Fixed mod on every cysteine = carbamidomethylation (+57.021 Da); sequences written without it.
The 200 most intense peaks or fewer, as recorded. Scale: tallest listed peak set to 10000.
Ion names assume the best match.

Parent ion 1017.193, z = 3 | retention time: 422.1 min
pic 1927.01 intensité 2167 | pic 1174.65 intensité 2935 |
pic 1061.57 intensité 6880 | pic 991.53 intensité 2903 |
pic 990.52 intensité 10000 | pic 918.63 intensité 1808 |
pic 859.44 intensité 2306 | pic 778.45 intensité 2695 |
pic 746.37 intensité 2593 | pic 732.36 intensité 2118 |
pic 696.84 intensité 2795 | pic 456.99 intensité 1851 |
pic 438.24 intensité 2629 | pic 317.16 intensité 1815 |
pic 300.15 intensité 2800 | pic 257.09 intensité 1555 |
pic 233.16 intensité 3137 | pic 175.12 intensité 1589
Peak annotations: 233.16 a2+; 300.15 int IAD; 438.24 y4+; 746.37 b7+; 778.45 y8+; 990.52 y10+; 991.53 y10+ iso1; 1061.57 y11+; 1174.65 y12+
Best hit: FIAGDEISIADLM(ox)AIGELIAPDGIGIYAGK (low, 60%)
Precursor neutral mass: 3048.557 Da

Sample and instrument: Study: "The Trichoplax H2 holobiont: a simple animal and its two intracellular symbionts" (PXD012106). Source species: Trichoplax sp. H2. Experimental condition: material: whole animals. Protease: trypsin. Instrument and fragmentation method: Q Exactive, HCD.